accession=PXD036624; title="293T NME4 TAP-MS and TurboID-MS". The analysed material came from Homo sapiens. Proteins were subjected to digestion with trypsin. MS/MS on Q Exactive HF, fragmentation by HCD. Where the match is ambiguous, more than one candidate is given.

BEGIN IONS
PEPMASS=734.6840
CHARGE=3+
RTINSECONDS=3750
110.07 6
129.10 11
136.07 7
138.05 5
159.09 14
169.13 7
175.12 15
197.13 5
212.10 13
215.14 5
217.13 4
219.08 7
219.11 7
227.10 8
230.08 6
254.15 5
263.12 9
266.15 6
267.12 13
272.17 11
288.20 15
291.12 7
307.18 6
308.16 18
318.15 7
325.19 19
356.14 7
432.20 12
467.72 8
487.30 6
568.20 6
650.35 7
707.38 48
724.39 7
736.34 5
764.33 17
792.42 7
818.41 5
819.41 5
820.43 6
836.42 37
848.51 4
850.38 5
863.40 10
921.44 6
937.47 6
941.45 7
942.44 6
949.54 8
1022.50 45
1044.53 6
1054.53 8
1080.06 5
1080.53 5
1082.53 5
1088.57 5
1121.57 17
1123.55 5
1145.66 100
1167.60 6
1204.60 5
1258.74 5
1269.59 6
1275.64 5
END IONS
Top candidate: [+42.0106]-YMSSGPVVAM[+15.9949]VWEGYNVVR
Confidence: 70%
Other contenders: other (30%)
Observed mass: 2201.030 Da
Fragment annotation: 175.12 y1, 487.30 y4, 650.35 y5, 707.38 y6, 836.42 y7, 1022.50 y8, 1121.57 y9, 568.20 b5, 764.33 b7, 863.40 b8, 818.41 y7-H2O, 819.41 y7-NH3, 1204.60 y10-CH4SO, 1275.64 y11-CH4SO, 736.34 a7, 254.15 int. GPV, 318.15 int. VAM[+15.9949], 136.07 imm. Y, 159.09 imm. W